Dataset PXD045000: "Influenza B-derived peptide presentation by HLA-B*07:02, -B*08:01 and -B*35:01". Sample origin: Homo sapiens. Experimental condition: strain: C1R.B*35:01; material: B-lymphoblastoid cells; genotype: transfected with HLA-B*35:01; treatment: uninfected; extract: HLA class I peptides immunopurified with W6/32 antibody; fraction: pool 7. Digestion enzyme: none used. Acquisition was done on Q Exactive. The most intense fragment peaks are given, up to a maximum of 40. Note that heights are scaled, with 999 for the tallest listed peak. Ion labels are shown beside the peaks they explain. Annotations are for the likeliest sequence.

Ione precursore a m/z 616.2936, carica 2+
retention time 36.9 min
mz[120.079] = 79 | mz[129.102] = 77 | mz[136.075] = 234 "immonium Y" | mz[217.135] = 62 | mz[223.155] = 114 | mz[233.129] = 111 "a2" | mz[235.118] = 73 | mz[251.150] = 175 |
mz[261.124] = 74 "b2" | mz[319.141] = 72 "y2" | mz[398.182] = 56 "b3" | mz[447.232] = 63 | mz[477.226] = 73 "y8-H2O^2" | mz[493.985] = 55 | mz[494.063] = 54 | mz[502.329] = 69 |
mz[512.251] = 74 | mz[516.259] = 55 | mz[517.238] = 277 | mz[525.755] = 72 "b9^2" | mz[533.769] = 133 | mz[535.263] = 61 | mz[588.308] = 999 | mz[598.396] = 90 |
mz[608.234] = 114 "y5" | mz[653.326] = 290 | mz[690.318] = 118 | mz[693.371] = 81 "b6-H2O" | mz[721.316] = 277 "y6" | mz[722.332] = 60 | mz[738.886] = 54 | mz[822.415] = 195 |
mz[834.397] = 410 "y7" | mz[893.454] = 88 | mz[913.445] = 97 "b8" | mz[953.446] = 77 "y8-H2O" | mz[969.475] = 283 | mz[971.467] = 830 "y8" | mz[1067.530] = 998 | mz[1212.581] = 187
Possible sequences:
1) YPHLISSDHY (99%)
Molecular formula: C57H78N14O17
Intensity explained: 35%
Cleavages seen: 6 of 9
Protein match: RING finger protein 44 (RNF44, Q7L0R7)
Protein's organism: Homo sapiens